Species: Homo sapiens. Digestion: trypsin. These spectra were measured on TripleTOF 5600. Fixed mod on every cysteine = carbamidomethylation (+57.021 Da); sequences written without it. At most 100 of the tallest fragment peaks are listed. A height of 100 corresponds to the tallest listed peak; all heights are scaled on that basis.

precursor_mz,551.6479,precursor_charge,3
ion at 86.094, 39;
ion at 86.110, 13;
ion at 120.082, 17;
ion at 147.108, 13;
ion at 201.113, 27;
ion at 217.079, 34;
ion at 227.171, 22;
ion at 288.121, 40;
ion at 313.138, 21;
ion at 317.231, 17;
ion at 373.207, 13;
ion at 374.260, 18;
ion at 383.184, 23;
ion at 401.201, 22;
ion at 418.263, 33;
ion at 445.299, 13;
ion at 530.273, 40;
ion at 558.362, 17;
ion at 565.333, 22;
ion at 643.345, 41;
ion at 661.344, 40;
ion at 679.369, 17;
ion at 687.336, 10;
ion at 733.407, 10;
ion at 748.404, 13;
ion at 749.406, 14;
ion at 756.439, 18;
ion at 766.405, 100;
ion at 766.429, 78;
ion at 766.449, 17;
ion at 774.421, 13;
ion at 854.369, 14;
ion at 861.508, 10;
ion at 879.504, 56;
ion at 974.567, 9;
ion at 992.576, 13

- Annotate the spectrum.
  - immonium L/I, 86.094
- immonium F, 120.082
- b2+, 217.079
- b3+, 288.121
- a4+, 373.207
- b4-H2O+, 383.184
- b4+, 401.201
- y4+, 418.263
- y5+, 565.333
- b6-H2O+, 643.345
- b6+, 661.344
- y6+, 679.369
- y7-H2O+, 748.404
- b7-H2O+, 756.439
- y7+, 766.405
- b7+, 774.421
- y8+, 879.504
- b9+, 974.567
- y9+, 992.576

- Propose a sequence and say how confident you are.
  SEALFLLLSNFTGLK (99%)